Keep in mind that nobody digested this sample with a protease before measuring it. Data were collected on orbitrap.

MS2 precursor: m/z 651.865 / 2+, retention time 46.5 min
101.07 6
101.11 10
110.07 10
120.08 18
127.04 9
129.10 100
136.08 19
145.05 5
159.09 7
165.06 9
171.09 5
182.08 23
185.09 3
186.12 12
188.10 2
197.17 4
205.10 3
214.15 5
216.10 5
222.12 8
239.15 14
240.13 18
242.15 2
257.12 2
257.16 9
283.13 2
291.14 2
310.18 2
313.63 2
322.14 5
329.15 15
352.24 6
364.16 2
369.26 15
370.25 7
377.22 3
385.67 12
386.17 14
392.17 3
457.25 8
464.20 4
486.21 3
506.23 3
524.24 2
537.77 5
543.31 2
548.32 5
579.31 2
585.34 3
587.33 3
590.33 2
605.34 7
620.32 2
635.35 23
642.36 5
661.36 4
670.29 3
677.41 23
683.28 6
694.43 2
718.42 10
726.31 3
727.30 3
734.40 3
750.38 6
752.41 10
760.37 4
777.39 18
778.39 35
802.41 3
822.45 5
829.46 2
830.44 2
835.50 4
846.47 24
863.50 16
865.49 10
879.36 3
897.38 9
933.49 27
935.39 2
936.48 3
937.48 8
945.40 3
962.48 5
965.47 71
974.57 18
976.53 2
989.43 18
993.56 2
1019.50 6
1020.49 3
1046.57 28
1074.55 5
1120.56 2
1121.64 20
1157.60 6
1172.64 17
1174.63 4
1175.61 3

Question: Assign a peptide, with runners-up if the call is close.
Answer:
1) KQISGFGKKFY	confident

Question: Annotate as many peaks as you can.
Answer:
182.08	y(1)+
329.15	y(2)+
457.25	y(3)+
585.34	y(4)+
642.36	y(5)+
933.49	y(8)+
1046.57	y(9)+
1174.63	y(10)+
257.16	b(2)+
370.25	b(3)+
661.36	b(6)+
846.47	b(8)+
974.57	b(9)+
1121.64	b(10)+
1157.60	y(10)-NH3+
579.31	y(10)-NH3++
239.15	b(2)-H2O+
240.13	b(2)-NH3+
352.24	b(3)-H2O+
829.46	b(8)-NH3+
101.11	a(1)+
101.07	imm Q
120.08	imm F
136.08	imm Y

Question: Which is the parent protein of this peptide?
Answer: Membrane cofactor protein (CD46, P15529), residues 237 to 247.

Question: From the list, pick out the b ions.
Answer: b2, b3, b6, b8, b9 and b10.

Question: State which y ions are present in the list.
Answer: y1, y2, y3, y4, y5, y8, y9 and y10.